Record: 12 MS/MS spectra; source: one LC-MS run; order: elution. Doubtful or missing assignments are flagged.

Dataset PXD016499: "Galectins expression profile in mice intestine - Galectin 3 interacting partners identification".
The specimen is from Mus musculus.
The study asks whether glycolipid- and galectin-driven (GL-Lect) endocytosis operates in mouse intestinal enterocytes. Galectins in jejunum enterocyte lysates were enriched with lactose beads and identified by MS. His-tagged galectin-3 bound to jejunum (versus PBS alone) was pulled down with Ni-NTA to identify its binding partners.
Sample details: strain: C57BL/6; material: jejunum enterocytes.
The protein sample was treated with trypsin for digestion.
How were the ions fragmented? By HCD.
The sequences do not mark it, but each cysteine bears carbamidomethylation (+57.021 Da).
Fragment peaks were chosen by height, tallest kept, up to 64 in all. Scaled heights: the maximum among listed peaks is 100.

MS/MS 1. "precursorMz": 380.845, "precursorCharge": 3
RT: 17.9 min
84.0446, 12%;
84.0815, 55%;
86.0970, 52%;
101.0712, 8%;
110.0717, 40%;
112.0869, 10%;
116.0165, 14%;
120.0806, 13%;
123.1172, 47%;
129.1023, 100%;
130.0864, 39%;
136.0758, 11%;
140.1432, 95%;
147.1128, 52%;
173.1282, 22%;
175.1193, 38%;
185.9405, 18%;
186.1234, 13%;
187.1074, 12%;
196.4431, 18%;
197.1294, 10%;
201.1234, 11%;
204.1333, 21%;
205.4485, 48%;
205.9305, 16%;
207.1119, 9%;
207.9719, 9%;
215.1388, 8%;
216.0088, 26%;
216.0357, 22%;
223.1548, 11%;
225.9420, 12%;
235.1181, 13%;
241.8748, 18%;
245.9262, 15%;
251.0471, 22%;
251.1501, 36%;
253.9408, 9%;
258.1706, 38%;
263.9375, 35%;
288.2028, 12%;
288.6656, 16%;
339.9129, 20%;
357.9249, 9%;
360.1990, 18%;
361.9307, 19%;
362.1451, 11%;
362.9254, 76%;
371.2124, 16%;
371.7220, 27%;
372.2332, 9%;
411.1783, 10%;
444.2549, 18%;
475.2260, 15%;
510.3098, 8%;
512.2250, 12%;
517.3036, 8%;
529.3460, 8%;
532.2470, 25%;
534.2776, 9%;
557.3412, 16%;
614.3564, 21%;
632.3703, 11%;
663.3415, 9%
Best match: LHCTPGN(deam)GQR, 0.90
Monoisotopic mass: 1139.5142 Da
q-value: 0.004
Observed mass: 1139.513 Da
Peak labels: 84.0446 immonium Q-NH3; 86.0970 immonium L/I; 101.0712 immonium Q; 110.0717 immonium H; 112.0869 immonium R-NH3; 175.1193 y1; 223.1548 a2; 251.1501 b2; 360.1990 y3; 411.1783 b3; 475.2260 y4; 512.2250 b4; 532.2470 y5

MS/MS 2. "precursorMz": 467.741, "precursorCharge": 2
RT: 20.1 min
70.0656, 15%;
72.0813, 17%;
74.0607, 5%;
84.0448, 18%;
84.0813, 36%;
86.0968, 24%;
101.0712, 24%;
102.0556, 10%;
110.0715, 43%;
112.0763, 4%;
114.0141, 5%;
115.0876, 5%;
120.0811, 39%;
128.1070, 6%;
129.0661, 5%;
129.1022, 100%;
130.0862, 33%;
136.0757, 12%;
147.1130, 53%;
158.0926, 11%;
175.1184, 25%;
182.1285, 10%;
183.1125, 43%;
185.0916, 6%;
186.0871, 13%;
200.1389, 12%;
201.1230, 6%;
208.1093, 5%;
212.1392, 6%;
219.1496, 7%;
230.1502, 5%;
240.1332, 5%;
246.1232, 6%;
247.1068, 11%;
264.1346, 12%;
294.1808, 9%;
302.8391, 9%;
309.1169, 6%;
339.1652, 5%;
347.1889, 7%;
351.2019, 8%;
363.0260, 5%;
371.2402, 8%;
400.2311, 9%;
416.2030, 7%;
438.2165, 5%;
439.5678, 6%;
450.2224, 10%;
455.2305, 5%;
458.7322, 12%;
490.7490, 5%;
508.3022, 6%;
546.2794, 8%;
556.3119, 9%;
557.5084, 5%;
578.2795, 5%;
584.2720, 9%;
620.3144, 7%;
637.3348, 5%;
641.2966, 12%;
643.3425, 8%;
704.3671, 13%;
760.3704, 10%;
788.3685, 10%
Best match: (ac)-RQQEGFK, 0.75 / something else, 0.25
Observed mass: 933.467 Da
Peak labels: 84.0448 immonium E-H2O; 84.0813 immonium K-NH3; 101.0712 immonium Q; 102.0556 immonium E; 120.0811 immonium F; 129.1022 y1-H2O; 130.0862 y1-NH3; 147.1130 y1; 294.1808 y2; 351.2019 y3; 438.2165 b3-NH3; 455.2305 b3; 458.7322 prec-H2O(2+); 584.2720 b4; 641.2966 b5; 760.3704 a6; 788.3685 b6

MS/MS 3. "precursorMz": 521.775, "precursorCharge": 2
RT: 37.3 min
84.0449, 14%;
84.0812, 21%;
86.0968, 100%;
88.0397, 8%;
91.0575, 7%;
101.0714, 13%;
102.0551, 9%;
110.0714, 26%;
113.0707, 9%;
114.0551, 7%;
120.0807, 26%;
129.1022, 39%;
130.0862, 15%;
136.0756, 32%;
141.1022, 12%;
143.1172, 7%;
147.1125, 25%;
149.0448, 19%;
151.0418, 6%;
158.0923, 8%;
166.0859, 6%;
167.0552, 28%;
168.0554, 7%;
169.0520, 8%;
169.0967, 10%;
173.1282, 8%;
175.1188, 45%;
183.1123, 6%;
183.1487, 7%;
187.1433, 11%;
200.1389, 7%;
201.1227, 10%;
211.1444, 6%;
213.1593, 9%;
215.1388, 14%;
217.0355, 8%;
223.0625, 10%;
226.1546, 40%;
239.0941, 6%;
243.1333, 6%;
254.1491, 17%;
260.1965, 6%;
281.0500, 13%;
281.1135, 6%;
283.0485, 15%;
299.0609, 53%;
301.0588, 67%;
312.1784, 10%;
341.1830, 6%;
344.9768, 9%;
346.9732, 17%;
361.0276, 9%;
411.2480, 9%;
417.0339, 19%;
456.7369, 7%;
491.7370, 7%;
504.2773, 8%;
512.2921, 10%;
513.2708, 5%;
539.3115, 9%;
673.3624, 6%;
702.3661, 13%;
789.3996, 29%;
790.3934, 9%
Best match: (+26)-NLSYQVHR, 0.80 / something else, 0.20
Observed mass: 1041.535 Da
Peak labels: 84.0449 immonium Q-NH3; 86.0968 immonium L/I; 101.0714 immonium Q; 110.0714 immonium H; 113.0707 a1; 136.0756 immonium Y; 158.0923 y1-NH3; 175.1188 y1; 226.1546 a2; 254.1491 b2; 312.1784 y2; 341.1830 b3; 411.2480 y3; 513.2708 prec-NH3(2+); 539.3115 y4; 702.3661 y5; 789.3996 y6

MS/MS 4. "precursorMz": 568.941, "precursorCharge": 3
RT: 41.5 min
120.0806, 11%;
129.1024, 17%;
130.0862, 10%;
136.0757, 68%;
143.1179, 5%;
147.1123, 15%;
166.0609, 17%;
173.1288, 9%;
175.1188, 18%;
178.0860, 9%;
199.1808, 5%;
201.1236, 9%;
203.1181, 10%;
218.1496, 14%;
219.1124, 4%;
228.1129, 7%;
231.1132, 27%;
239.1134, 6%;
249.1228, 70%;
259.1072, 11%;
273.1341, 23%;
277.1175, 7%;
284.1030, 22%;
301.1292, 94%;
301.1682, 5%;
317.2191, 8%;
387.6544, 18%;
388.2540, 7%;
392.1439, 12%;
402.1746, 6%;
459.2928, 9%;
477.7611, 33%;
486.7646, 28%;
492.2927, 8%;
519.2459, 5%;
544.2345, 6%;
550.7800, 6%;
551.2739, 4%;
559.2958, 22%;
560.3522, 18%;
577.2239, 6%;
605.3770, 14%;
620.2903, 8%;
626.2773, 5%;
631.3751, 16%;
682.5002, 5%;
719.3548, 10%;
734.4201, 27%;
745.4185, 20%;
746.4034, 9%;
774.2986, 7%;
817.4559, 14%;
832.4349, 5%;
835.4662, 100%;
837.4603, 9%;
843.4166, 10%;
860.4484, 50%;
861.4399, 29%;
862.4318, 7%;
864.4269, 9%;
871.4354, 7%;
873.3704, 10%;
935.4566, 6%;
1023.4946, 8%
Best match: (+26)-YGSSHTDVIVTENEK, 0.35 / something else, 0.65
Observed mass: 1703.801 Da
Peak labels: 129.1024 y1-H2O; 130.0862 y1-NH3; 136.0757 immonium Y; 147.1123 y1; 219.1124 a2; 387.6544 b7(2+); 519.2459 y4; 620.2903 y5; 719.3548 y6; 774.2986 b7; 832.4349 y7; 873.3704 b8

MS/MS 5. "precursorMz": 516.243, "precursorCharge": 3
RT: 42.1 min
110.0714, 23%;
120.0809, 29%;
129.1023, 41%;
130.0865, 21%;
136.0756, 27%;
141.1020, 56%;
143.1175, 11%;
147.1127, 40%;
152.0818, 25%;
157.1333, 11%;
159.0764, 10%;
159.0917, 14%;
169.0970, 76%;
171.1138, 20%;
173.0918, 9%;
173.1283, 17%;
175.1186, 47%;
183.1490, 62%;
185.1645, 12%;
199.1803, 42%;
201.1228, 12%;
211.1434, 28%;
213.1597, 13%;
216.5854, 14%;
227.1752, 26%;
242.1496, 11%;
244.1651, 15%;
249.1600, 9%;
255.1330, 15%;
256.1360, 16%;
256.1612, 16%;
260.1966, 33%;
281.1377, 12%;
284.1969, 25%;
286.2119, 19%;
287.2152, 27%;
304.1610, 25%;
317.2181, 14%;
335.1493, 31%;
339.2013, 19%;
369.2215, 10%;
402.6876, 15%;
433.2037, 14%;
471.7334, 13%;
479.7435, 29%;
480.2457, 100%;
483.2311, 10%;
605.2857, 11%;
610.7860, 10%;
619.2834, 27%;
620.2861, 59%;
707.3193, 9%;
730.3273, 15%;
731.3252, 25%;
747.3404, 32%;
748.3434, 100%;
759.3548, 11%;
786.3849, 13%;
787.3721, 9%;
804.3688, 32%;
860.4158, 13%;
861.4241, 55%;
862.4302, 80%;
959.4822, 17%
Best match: (ac)-HFVGM(ox)LPEKDCR, 0.35 / something else, 0.65
Observed mass: 1545.707 Da
Peak labels: 110.0714 immonium H; 120.0809 immonium F; 152.0818 a1; 175.1186 y1; 216.5854 y3-H2O(2+); 335.1493 y2; 402.6876 y6(2+); 483.2311 b4; 610.7860 y10(2+); 707.3193 y5; 804.3688 y6

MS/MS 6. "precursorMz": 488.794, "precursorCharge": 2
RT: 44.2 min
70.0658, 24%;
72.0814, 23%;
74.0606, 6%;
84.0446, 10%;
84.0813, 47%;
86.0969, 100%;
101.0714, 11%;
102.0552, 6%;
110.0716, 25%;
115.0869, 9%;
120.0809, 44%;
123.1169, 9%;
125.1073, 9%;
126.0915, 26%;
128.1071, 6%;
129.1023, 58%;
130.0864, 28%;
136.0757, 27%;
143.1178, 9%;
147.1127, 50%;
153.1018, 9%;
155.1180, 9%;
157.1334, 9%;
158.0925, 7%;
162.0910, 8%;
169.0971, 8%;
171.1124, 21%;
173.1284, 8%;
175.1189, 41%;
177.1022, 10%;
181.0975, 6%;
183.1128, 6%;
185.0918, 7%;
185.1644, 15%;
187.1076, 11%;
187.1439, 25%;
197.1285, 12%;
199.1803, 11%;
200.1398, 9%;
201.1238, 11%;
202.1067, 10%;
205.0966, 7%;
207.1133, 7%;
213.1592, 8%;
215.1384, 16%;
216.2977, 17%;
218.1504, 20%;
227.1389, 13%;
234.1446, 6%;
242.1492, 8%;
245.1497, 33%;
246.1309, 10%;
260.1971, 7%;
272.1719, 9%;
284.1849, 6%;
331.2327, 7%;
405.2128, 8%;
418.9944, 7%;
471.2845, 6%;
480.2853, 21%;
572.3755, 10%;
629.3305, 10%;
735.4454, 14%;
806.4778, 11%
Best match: (ac)-KAYGLALAK, 0.90
Monoisotopic mass: 975.5753 Da
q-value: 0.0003
Observed mass: 975.573 Da
Peak labels: 84.0813 immonium K-NH3; 86.0969 immonium L/I; 129.1023 y1-H2O; 130.0864 y1-NH3; 136.0757 immonium Y; 143.1178 a1; 147.1127 y1; 171.1124 b1; 200.1398 y2-H2O; 201.1238 y2-NH3; 218.1504 y2; 242.1492 b2; 331.2327 y3; 405.2128 b3; 480.2853 prec-NH3(2+); 572.3755 y6; 629.3305 b6-NH3; 735.4454 y7; 806.4778 y8

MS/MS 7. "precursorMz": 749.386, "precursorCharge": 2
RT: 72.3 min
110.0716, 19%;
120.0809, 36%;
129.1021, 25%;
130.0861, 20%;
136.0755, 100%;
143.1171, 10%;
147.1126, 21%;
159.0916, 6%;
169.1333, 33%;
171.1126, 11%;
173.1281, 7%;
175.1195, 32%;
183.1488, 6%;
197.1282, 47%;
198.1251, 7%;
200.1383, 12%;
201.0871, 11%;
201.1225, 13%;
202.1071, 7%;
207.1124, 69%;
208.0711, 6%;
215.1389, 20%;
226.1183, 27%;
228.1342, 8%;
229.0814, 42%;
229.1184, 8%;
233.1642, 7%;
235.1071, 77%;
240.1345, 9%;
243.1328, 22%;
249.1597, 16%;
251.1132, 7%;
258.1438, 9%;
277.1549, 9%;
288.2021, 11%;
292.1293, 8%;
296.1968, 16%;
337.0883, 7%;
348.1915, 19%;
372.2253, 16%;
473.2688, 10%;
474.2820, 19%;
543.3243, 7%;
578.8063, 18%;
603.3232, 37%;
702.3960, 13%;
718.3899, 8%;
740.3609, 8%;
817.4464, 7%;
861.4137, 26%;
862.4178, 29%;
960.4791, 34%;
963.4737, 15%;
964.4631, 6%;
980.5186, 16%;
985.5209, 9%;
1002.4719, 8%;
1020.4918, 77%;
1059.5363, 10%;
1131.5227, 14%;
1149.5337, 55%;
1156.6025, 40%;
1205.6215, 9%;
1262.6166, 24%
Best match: (ac)-ADIPVVICDTPQK, 0.80 / something else, 0.20
Observed mass: 1496.757 Da
Peak labels: 129.1021 y1-H2O; 130.0861 y1-NH3; 147.1126 y1; 201.0871 a2; 229.0814 b2; 258.1438 y2-NH3; 372.2253 y3; 473.2688 y4; 578.8063 y10(2+); 861.4137 y7; 862.4178 y7+i; 960.4791 y8; 1156.6025 y10

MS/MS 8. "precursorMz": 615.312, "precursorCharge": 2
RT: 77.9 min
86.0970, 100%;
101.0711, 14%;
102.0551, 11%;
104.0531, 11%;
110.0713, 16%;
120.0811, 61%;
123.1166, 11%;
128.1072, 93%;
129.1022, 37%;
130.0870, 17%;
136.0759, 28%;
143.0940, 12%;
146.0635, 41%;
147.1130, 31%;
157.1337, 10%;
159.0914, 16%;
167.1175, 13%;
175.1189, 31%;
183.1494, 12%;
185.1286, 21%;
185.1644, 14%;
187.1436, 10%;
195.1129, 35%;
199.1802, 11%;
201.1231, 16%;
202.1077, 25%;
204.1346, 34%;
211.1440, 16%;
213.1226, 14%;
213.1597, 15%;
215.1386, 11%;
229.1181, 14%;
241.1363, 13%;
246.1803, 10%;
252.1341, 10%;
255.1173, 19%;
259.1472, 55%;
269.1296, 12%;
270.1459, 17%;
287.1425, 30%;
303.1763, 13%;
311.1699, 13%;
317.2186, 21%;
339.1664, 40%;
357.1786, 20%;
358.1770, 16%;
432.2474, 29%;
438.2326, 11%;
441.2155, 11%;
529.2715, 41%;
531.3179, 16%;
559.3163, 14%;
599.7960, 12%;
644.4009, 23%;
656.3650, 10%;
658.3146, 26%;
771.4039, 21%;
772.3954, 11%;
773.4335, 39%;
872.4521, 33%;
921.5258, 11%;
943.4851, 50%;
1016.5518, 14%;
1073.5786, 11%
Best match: (ac)-MLATLEPEQR, 0.70 / something else, 0.30
Observed mass: 1228.609 Da
Peak labels: 86.0970 immonium L/I; 101.0711 immonium Q; 102.0551 immonium E; 104.0531 immonium M; 146.0635 a1; 175.1189 y1; 259.1472 a2; 269.1296 b2-H2O; 287.1425 b2; 303.1763 y2; 358.1770 b3; 441.2155 b4-H2O; 529.2715 y4; 658.3146 y5; 771.4039 y6; 872.4521 y7; 943.4851 y8

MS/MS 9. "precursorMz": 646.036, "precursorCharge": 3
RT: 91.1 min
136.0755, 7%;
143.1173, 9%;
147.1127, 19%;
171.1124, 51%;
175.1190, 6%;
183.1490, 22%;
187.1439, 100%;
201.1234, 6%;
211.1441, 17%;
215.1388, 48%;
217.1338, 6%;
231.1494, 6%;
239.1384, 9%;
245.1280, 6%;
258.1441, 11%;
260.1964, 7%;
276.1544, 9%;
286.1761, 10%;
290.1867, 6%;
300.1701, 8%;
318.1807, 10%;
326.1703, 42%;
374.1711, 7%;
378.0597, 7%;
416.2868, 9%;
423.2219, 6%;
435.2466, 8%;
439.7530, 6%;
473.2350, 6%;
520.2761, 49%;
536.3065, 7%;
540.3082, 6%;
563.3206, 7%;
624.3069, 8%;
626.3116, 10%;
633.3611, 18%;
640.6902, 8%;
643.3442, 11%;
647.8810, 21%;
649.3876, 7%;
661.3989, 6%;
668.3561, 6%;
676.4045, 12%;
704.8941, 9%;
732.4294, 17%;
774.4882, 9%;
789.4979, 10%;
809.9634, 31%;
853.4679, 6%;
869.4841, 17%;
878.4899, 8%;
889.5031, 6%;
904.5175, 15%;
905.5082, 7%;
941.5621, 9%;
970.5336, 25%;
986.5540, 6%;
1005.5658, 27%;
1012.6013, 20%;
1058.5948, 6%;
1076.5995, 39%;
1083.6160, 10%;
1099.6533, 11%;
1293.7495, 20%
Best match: (ac)-KFPLDPLITHVLPFEK, 0.90
Monoisotopic mass: 1935.0870 Da
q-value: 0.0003
Observed mass: 1935.086 Da
Peak labels: 143.1173 a1; 147.1127 y1; 171.1124 b1; 258.1441 y2-H2O; 276.1544 y2; 290.1867 a2; 300.1701 b2-H2O; 318.1807 b2; 326.1703 internal-PLD; 374.1711 internal-PFE; 423.2219 y3; 435.2466 y7(2+); 473.2350 internal-FPLD; 520.2761 y4; 536.3065 internal-PLDPL; 540.3082 y14(3+); 626.3116 b5-NH3; 633.3611 y5; 643.3442 b5; 649.3876 internal-PLDPLI; 661.3989 internal-PLITHV; 704.8941 y12(2+); 732.4294 y6; 809.9634 y14(2+); 869.4841 y7; 970.5336 y8; 1083.6160 y9; 1293.7495 y11

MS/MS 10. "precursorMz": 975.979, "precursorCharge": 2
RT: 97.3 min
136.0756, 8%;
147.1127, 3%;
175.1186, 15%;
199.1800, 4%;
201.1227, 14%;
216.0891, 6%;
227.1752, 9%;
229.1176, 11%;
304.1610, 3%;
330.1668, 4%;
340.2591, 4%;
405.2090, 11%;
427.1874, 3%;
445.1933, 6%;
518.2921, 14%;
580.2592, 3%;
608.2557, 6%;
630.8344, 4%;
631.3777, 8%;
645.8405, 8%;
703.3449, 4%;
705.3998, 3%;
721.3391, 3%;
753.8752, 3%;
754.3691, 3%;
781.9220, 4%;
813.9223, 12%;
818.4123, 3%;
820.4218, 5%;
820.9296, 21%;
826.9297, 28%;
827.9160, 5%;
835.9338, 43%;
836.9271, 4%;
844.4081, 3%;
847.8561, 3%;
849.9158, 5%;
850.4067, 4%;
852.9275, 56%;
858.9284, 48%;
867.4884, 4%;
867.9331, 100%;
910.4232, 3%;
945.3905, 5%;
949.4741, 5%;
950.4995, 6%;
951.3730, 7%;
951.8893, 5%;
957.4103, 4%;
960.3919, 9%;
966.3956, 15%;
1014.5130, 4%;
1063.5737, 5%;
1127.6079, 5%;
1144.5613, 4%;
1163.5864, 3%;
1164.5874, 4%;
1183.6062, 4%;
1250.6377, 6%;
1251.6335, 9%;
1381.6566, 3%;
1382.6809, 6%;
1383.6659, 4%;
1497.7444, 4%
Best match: ISFGYMSTLEDAQAFLR isolated at M+2, 0.85 / something else, 0.15
Monoisotopic mass: 1947.9400 Da
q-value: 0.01
Observed mass: 1949.943 Da (M+2 peak)
Peak labels: 136.0756 immonium Y; 175.1186 y1; 201.1227 b2; 405.2090 b4; 705.3998 y6; 820.4218 y7; 949.4741 y8; 1163.5864 y10; 1164.5874 y10+i; 1250.6377 y11; 1251.6335 y11+i; 1381.6566 y12

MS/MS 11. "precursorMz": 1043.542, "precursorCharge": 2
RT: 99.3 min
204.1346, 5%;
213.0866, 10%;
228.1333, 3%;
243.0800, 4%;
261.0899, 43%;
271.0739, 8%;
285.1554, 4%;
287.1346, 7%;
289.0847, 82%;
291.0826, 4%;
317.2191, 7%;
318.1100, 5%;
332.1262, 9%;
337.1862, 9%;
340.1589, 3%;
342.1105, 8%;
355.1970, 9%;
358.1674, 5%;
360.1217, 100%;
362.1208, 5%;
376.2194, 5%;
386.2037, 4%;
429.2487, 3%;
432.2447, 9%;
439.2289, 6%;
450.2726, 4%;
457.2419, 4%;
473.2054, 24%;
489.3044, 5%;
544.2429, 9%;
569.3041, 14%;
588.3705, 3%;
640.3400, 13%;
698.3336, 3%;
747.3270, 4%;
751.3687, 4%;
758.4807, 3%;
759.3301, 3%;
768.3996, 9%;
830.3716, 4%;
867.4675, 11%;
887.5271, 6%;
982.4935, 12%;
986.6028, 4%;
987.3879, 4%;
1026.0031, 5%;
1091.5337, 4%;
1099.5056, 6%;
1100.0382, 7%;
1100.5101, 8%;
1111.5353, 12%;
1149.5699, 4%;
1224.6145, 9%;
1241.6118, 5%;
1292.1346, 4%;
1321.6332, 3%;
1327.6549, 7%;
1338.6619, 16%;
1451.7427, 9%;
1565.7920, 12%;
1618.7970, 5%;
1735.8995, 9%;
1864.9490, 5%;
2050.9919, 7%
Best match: (+26)-LGGTIDDCELVEGLVLTQK, 0.40 / something else, 0.60
Observed mass: 2085.069 Da
Peak labels: 337.1862 b4-H2O; 355.1970 b4; 376.2194 y3; 450.2726 b5-H2O; 489.3044 y4; 588.3705 y5; 698.3336 b7; 758.4807 y7; 887.5271 y8; 986.6028 y9; 1100.5101 b10; 1618.7970 y14

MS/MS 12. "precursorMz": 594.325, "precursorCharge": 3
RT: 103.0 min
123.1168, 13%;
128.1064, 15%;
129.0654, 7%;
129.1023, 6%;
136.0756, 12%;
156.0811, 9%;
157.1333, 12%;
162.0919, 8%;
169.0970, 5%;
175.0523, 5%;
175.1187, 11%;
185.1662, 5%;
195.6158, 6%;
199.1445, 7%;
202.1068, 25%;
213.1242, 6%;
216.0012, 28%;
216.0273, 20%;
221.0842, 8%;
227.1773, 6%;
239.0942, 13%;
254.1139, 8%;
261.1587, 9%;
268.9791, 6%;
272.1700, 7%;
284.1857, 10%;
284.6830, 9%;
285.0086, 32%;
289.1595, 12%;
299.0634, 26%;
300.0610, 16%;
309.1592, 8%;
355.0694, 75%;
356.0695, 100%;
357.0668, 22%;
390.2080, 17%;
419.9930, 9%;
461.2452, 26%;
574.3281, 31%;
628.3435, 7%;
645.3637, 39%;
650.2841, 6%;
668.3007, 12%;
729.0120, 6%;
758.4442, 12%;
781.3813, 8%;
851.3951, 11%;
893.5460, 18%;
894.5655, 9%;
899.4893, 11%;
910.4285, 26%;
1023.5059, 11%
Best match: (ac)-WVGGPEIELIAIATGGR, 0.85 / something else, 0.15
Monoisotopic mass: 1779.9519 Da
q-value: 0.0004
Observed mass: 1779.953 Da
Peak labels: 175.1187 y1; 289.1595 y3; 390.2080 y4; 461.2452 y5; 574.3281 y6; 628.3435 y7-NH3; 645.3637 y7; 650.2841 b6-H2O; 668.3007 b6; 758.4442 y8; 781.3813 b7; 910.4285 b8; 1023.5059 b9